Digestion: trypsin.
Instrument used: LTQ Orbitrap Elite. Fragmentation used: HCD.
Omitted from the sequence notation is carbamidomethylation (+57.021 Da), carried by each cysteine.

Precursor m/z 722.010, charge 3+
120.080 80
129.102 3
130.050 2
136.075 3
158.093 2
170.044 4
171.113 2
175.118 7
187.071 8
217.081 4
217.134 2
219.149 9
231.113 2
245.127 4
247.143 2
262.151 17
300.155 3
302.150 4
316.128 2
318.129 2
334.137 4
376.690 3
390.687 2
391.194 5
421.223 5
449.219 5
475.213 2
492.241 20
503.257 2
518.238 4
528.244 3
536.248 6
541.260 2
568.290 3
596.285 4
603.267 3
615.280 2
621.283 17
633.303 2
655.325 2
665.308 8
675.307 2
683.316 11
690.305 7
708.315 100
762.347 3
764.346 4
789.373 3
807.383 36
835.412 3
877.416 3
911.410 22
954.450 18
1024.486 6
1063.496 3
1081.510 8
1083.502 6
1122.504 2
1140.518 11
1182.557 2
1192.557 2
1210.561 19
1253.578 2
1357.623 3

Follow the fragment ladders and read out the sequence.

From precursor m/z 722.010 and charge 3+, the neutral mass comes to 2163.008 Da.

Start at 19.018 (water plus a proton) and follow the y series from the C-terminus:
y1 175.118: +156.100 = R
y2 262.151: +87.033 = S
y3 391.194: +129.043 = E
y4 492.241: +101.047 = T
y5 621.283: +129.042 = E
y6 708.315: +87.032 = S
y7 807.383: +99.068 = V
y8 954.450: +147.067 = F
y9 1083.502: +129.052 = E
y10 1140.518: +57.016 = G
Gap from the last y ion to MH+: 1023.50 = a stretch that the mass alone does not identify

We read the b series from the N-terminus, starting from a proton (1.007):
b2 245.127: +244.120 = possibly F + P, or L/I + M (order not shown)
b3 302.150: +57.023 = G
b4 449.219: +147.069 = F
b5 596.285: +147.066 = F
b6 683.316: +87.031 = S
b8 911.410: +228.094 = possibly D + L/I, or E + V, or M + P, or N + N (order not shown)
b9 1024.486: +113.076 = L/I
b10 1081.510: +57.024 = G
b11 1210.561: +129.051 = E
b12 1357.623: +147.062 = F

What the steps support is <gap 244.120>GFFS<gap 228.094>LGEFVSETESR; they leave the rest open. L is written for L/I.

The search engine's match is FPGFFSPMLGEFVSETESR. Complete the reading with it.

244.120 = FP (calculated 244.121)
228.094 = PM (calculated 228.093)
Calculated mass 2162.998 Da; observed 2163.008 Da.

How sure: 99%
Peak identities: 120.08 [imm(F)], 158.09 [y(1)-NH3], 171.11 [int(LG)], 175.12 [y(1)], 187.07 [int(GE)], 217.08 [int(SE)], 217.13 [a(2)], 219.15 [int(FV-CO)], 245.13 [b(2)], 247.14 [int(FV)], 262.15 [y(2)], 300.16 [int(LGE)], 302.15 [b(3)], 316.13 [int(GEF-H2O)], 318.13 [int(SET)], 334.14 [int(GEF)], 391.19 [y(3)], 421.22 [a(4)], 449.22 [b(4)], 475.21 [y(4)-NH3], 492.24 [y(4)], 528.24 [int(PMLGE)], 536.25 [int(PGFFS)], 568.29 [a(5)], 596.29 [b(5)], 603.27 [y(5)-H2O], 621.28 [y(5)], 633.30 [int(PGFFSP)], 655.33 [a(6)], 665.31 [b(6)-H2O], 683.32 [b(6)], 690.31 [y(6)-H2O], 708.32 [y(6)], 789.37 [y(7)-H2O], 807.38 [y(7)], 911.41 [b(8)], 954.45 [y(8)], 1024.49 [b(9)], 1063.50 [b(10)-H2O], 1081.51 [b(10)], 1083.50 [y(9)], 1122.50 [y(10)-H2O], 1140.52 [y(10)], 1182.56 [a(11)], 1192.56 [b(11)-H2O], 1210.56 [b(11)], 1357.62 [b(12)]